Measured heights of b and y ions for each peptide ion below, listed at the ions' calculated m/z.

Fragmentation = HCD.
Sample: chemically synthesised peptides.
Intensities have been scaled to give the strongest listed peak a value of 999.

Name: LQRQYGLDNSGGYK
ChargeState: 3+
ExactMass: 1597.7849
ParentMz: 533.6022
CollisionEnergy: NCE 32
[147.113,116] <y1>
[199.629,14] <b3²⁺>
[242.150,74] <b2>
[256.129,5] <y5²⁺>
[263.658,34] <b4²⁺>
[310.176,103] <y2>
[345.190,21] <b5²⁺>
[367.198,106] <y3>
[373.701,88] <b6²⁺>
[398.251,104] <b3>
[424.219,268] <y4>
[427.206,18] <y8²⁺>
[430.243,29] <b7²⁺>
[487.756,53] <b8²⁺>
[511.251,334] <y5>
[526.310,206] <b4>
[544.778,12] <b9²⁺>
[588.294,7] <b10²⁺>
[625.294,482] <y6>
[679.328,492] <y12²⁺>
[689.373,115] <b5>
[726.847,48] <b13²⁺>
[740.321,999] <y7>
[743.358,572] <y13²⁺>
[746.394,806] <b6>
[853.405,209] <y8>
[859.478,106] <b7>
[910.427,297] <y9>
[974.505,81] <b8>
[1073.490,38] <y10>
[1088.548,14] <b9>
[1201.548,7] <y11>
[1289.623,5] <b12>

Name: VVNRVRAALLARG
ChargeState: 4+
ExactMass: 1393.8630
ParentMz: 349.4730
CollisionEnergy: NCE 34
[199.144,181] <b2>
[303.178,394] <y3>
[362.732,111] <b6²⁺>
[398.251,68] <b7²⁺>
[399.583,272] <y11³⁺>
[414.264,56] <y8²⁺>
[416.262,357] <y4>
[432.605,999] <y12³⁺>
[433.770,173] <b8²⁺>
[463.798,90] <y9²⁺>
[490.312,86] <b9²⁺>
[529.346,146] <y5>
[600.383,181] <y6>
[671.420,86] <y7>
[866.532,54] <b8>

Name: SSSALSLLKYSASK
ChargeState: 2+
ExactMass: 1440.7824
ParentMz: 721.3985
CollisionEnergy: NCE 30
[147.113,458] <y1>
[175.071,98] <b2>
[234.145,218] <y2>
[333.140,282] <b4>
[392.214,190] <y4>
[446.225,118] <b5>
[498.790,212] <y9²⁺>
[555.277,176] <y5>
[590.850,170] <y11²⁺>
[634.366,299] <y12²⁺>
[677.882,136] <y13²⁺>
[683.372,288] <y6>
[796.456,334] <y7>
[909.540,252] <y8>
[996.572,999] <y9>
[1109.656,279] <y10>